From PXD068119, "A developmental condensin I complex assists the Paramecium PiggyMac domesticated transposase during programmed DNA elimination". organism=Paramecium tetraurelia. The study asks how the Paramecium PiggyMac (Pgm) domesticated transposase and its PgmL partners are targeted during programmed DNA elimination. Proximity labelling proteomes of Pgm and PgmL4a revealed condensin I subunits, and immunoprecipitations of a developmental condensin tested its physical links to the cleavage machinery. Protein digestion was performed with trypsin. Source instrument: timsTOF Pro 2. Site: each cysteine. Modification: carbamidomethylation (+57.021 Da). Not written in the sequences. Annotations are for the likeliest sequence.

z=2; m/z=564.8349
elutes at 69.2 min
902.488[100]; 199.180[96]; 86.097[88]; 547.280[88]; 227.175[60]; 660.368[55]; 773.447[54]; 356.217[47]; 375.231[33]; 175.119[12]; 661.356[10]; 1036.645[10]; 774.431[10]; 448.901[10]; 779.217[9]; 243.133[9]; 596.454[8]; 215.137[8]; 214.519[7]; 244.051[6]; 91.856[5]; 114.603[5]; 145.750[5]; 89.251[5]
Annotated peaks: [(902.488, "y8"), (199.180, "a2"), (86.097, "immonium L/I"), (547.280, "y5"), (227.175, "b2"), (660.368, "y6"), (773.447, "y7"), (356.217, "b3"), (375.231, "y3"), (175.119, "y1"), (243.133, "internal LE"), (215.137, "internal LE-CO")]
Best hit: LLELIGDSLR (prob. 99%)
Molecular formula: C50H89N13O16
Matched intensity: 88%
Bonds covered: 6 of 9
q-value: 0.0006
From protein: TPL/SMU1 LisH-like dimerisation domain-containing protein (GSPATT00038197001, A0CG36)
Location: 158-167
Organism: Paramecium tetraurelia
Observed mass: 1127.655 Da
Residues whose order the peaks leave open: G6-D7, S8-L9